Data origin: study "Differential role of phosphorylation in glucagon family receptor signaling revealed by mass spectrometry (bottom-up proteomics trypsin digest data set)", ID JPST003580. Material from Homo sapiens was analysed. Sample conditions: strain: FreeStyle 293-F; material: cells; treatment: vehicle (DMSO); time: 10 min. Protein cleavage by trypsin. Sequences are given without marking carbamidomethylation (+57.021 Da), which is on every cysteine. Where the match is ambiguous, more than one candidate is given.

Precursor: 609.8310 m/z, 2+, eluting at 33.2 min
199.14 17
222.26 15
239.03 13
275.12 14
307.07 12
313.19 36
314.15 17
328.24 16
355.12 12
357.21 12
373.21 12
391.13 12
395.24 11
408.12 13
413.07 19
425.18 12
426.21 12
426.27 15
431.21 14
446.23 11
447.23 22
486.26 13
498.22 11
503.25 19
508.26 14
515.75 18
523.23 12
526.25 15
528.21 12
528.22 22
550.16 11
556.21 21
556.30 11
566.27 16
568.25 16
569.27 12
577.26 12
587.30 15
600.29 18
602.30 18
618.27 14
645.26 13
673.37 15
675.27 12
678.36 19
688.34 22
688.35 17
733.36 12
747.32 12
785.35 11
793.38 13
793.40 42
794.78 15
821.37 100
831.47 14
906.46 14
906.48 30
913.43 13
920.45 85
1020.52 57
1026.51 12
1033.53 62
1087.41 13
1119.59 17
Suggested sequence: VVNIDTSTEIK (99%)
Mods: none | Calculated monoisotopic mass: 1217.6503 Da | Precursor error: -2.4 ppm | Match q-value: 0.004 | Source protein: tRNA (32-2'-O)-methyltransferase regulator THADA (THADA, Q6YHU6) | Position in protein: 1025-1035 | Taxon: Homo sapiens | Observed mass: 1217.647 Da | Specificity: one end was not made by the enzyme | Order not shown by the fragments: T6-K11
Peak annotations:
199.14 17 b2
222.26 15 ?
239.03 13 ?
275.12 14 ?
307.07 12 ?
313.19 36 b3
314.15 17 ?
328.24 16 ?
355.12 12 ?
357.21 12 ?
373.21 12 ?
391.13 12 ?
395.24 11 ?
408.12 13 ?
413.07 19 ?
425.18 12 ?
426.21 12 ?
426.27 15 b4
431.21 14 ?
446.23 11 ?
447.23 22 ?
486.26 13 ?
498.22 11 ?
503.25 19 ?
508.26 14 ?
515.75 18 ?
523.23 12 ?
526.25 15 ?
528.21 12 ?
528.22 22 ?
550.16 11 ?
556.21 21 ?
556.30 11 ?
566.27 16 ?
568.25 16 ?
569.27 12 ?
577.26 12 ?
587.30 15 ?
600.29 18 ?
602.30 18 ?
618.27 14 ?
645.26 13 ?
673.37 15 ?
675.27 12 ?
678.36 19 y6
688.34 22 ?
688.35 17 ?
733.36 12 ?
747.32 12 ?
785.35 11 ?
793.38 13 ?
793.40 42 y7
794.78 15 ?
821.37 100 ?
831.47 14 ?
906.46 14 ?
906.48 30 y8
913.43 13 ?
920.45 85 ?
1020.52 57 y9
1026.51 12 ?
1033.53 62 ?
1087.41 13 ?
1119.59 17 y10